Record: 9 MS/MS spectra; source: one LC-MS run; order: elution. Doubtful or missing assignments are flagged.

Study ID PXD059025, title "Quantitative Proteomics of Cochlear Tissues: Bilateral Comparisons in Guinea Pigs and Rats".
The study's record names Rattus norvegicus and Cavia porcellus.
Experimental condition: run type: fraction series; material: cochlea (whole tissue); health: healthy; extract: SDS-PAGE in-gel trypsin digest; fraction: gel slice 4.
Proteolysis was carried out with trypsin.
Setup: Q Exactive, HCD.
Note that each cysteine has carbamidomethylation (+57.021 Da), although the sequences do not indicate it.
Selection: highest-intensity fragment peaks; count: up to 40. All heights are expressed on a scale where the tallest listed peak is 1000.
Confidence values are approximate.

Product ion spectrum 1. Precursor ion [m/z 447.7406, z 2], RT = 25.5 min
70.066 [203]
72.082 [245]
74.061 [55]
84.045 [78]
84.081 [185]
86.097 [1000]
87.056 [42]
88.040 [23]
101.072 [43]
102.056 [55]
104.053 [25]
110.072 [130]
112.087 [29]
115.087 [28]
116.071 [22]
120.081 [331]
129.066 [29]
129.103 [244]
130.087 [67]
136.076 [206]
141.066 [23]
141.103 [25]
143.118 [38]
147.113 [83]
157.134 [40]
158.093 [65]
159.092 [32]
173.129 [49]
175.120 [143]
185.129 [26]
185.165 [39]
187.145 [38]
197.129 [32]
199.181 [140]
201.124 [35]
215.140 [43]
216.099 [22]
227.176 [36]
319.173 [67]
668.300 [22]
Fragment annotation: 175.12 y1 +R, 319.17 y3 +GS, 668.30 y6 +FSD, 227.18 b2 +LL, 158.09 y1-NH3, 199.18 a2, 86.10 L/I immonium, 88.04 D immonium, 112.09 R-NH3 immonium, 120.08 F immonium
Best candidate: LLFSDGSR, more likely than not, 80% / none of these, less likely, 20%

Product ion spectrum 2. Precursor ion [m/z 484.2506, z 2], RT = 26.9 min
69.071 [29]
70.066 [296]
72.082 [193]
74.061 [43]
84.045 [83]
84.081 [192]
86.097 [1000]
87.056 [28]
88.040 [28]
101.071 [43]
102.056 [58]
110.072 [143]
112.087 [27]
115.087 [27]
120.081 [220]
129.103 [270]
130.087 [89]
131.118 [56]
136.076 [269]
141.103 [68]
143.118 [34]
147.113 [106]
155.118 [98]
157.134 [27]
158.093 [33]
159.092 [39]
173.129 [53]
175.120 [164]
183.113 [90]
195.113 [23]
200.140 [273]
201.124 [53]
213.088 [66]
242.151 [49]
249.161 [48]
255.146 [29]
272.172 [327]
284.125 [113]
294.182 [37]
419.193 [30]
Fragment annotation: 147.11 y1 +K, 294.18 y2 +F, 129.10 y1-H2O, 130.09 y1-NH3, 87.06 a1, 200.14 a2, 213.09 int PD, 284.13 int PDA, 70.07 P immonium, 84.08 K-NH3 immonium, 86.10 L/I immonium, 88.04 D immonium, 120.08 F immonium, 136.08 Y immonium
Best candidate: NIPDAYFK, more likely than not, 80% / none of these, less likely, 20%

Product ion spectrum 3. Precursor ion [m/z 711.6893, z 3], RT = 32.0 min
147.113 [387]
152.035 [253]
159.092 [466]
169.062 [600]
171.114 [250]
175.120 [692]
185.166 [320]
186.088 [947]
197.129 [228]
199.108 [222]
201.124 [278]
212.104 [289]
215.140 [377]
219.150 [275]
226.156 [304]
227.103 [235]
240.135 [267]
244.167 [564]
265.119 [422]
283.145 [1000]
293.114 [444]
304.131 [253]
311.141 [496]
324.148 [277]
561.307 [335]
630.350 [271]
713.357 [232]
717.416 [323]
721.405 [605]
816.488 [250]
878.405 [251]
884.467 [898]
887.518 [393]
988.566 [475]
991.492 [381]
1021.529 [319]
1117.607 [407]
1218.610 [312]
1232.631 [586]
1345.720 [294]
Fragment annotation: 147.11 y1 +K, 244.17 y2 +P, 561.31 y5 +PGY, 717.42 y6 +R, 816.49 y7 +V, 887.52 y8 +A, 988.57 y9 +T, 1117.61 y10 +E, 1232.63 y11 +D, 1345.72 y12 +L, 186.09 b2 +GQ, 226.16 y2-H2O, 169.06 b2-NH3
Best candidate: GQYFYELDETAVRPGYPK, almost certain, 99%
Share of listed intensity explained: 36%
Cleavages seen: 11 of 17
Taxon: Cavia porcellus

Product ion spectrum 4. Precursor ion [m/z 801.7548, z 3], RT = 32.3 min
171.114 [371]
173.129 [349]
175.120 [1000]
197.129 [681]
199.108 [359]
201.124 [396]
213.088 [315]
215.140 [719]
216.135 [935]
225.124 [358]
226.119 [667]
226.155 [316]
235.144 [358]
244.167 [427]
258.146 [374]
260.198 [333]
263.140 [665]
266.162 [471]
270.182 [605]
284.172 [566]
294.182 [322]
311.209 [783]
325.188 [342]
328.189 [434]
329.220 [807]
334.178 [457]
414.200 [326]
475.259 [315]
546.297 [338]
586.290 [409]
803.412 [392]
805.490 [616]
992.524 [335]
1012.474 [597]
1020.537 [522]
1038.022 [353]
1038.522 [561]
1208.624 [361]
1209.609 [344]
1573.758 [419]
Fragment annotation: 284.17 y2 +HK, 803.41 y7, 1038.02 y19 2+, 216.14 b2 +SK, 329.22 b3 +L, 266.16 y2-H2O, 199.11 b2-NH3, 311.21 b3-H2O, 1208.62 b12-NH3, 334.18 int FVS, 475.26 int DLFV, 1038.52 y19 2+ M+1
Best candidate: SKLPGITADGREDLFVSDAFHK, about even, 60% / none of these, about even, 40%

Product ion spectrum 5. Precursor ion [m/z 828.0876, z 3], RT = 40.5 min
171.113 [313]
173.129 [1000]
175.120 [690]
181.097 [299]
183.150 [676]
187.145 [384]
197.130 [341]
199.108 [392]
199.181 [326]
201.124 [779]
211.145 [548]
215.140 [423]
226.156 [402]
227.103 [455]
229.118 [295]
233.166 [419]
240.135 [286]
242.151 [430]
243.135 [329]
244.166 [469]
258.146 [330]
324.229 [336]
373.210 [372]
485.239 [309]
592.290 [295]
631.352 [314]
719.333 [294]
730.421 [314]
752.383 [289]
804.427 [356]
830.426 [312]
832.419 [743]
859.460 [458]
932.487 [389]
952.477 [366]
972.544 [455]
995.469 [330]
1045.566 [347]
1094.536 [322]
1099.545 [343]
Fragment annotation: 631.35 y5, 730.42 y6 +V, 859.46 y7 +E, 972.54 y8 +L, 201.12 b2 +SI, 258.15 y2-H2O, 173.13 a2, 485.24 int NQLE
Best candidate: SIPTVSENLENYYLEVNQLEK, highly likely, 90%
Share of listed intensity explained: 24%
Cleavages seen: 5 of 20
Taxon: Cavia porcellus

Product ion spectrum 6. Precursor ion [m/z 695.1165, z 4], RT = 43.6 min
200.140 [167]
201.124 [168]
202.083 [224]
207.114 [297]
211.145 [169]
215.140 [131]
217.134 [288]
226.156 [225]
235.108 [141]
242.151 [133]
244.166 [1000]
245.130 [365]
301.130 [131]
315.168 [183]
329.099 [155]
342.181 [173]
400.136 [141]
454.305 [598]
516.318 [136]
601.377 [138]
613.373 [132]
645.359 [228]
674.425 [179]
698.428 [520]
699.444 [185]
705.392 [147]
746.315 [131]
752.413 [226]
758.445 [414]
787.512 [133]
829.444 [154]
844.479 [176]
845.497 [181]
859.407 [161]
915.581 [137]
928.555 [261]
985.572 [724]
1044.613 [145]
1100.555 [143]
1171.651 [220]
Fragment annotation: 244.17 y2 +PK, 454.31 y4 +PL, 601.38 y5 +F, 698.43 y6 +P, 845.50 y7 +F, 235.11 b2 +FS, 226.16 y2-H2O, 207.11 a2, 315.17 int SNL, 342.18 int PFP
Best candidate: FSNLLQLHLEHNDLEEFPFPLPK, highly likely, 90%
Share of listed intensity explained: 36%
Cleavages seen: 6 of 22
Taxon: Cavia porcellus

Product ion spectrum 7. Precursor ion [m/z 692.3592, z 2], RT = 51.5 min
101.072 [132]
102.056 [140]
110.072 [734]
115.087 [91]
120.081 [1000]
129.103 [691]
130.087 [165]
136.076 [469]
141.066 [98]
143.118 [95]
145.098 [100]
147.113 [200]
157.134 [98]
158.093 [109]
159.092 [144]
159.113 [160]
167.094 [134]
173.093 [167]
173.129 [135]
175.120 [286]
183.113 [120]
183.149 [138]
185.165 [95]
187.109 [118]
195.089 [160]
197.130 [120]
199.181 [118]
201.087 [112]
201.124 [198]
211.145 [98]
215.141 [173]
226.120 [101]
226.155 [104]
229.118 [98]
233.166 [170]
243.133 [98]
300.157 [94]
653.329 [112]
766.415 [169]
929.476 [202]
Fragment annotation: 175.12 y1 +R, 653.33 y5, 766.42 y6 +L, 929.48 y7 +Y, 158.09 y1-NH3, 233.17 a2, 159.11 int VS-CO, 167.09 int GH-CO, 187.11 int VS, 195.09 int GH, 201.12 int EV-CO, 229.12 int EV, 102.06 E immonium, 110.07 H immonium, 120.08 F immonium, 136.08 Y immonium
Best candidate: FIGHYLYEVSR, highly likely, 90%
Share of listed intensity explained: 55%
Cleavages seen: 4 of 10
Taxon: Cavia porcellus

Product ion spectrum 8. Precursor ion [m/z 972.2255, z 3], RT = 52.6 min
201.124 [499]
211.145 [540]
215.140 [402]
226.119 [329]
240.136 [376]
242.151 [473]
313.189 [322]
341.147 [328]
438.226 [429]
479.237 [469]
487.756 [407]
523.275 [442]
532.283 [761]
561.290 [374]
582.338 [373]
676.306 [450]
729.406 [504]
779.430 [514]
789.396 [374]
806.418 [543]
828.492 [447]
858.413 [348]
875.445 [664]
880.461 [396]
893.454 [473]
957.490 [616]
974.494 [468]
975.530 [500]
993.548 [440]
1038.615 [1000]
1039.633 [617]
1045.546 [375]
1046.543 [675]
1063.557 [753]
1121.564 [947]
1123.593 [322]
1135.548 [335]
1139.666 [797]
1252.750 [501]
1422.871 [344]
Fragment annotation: 582.34 y5, 729.41 y6 +F, 1038.62 y9 +PIV, 1139.67 y10 +T, 1252.75 y11 +I, 1422.87 y13 +GL, 479.24 b4, 806.42 b7 +VDI, 893.45 b8 +S, 1063.56 b10 +VA, 532.28 b10 2+, 561.29 b5-NH3, 676.31 b6-NH3, 789.40 b7-NH3, 875.45 b8-H2O, 438.23 b8-H2O 2+, 487.76 b9-H2O 2+, 1045.55 b10-H2O, 1046.54 b10-NH3, 523.28 b10-H2O 2+, 201.12 int IS, 211.15 int PI, 215.14 int IT, 242.15 int AGL, 313.19 int AAGL
Best candidate: QNHVVDISVAVSTAAGLITPIVFNAHIK, highly likely, 90%
Share of listed intensity explained: 65%
Cleavages seen: 10 of 27
Taxon: Cavia porcellus

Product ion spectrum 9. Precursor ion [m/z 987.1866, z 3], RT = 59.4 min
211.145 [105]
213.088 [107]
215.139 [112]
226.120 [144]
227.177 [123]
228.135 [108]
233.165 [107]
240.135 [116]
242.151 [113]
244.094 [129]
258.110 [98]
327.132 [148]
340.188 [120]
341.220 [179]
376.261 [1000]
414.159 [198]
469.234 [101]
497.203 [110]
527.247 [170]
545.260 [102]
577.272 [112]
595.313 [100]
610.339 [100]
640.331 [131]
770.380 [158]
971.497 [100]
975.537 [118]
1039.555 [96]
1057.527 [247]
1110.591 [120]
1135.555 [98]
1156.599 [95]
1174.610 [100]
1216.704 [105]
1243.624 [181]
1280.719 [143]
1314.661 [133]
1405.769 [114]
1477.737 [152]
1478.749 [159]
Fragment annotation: 545.26 b5, 1174.61 b11, 1110.59 b22 2+, 1039.56 y9-CH4SO, 527.25 b5-H2O, 640.33 b6-H2O, 1156.60 b11-H2O
Best candidate: LSDQTILFQGAGEAALGIAHLIVM(ox)AM(ox)EK, about even, 60% / none of these, about even, 40%